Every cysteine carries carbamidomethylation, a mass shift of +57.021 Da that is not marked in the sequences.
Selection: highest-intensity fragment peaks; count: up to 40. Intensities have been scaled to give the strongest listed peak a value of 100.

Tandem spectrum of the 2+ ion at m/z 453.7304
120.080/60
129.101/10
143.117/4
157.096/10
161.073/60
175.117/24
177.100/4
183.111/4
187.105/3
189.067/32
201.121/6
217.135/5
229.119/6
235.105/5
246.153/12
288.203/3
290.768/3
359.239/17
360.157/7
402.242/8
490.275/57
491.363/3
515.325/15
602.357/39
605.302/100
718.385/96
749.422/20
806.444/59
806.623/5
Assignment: GMLDMIAR, probability 0.99
Modified residues: none | Molecular formula: C37H67N11O11S2 | Precursor error: -0.1 ppm | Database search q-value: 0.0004 | Measured neutral mass: 905.446 Da
Peak identities:
161.073,a2
175.117,y1
189.067,b2
246.153,y2
359.239,y3
360.157,MLD internal
490.275,y4
605.302,y5
718.385,y6
Probable second peptide in the scan: VGFSLNLR, 2+, precursor 453.26. Ions: b2 157.096, y2 288.203, y3 402.242, y4 515.325, y5 602.357, y6 749.422, y7 806.444

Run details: Cleavage enzyme: trypsin. Note that the data were acquired on Orbitrap Exploris 480 with HCD fragmentation.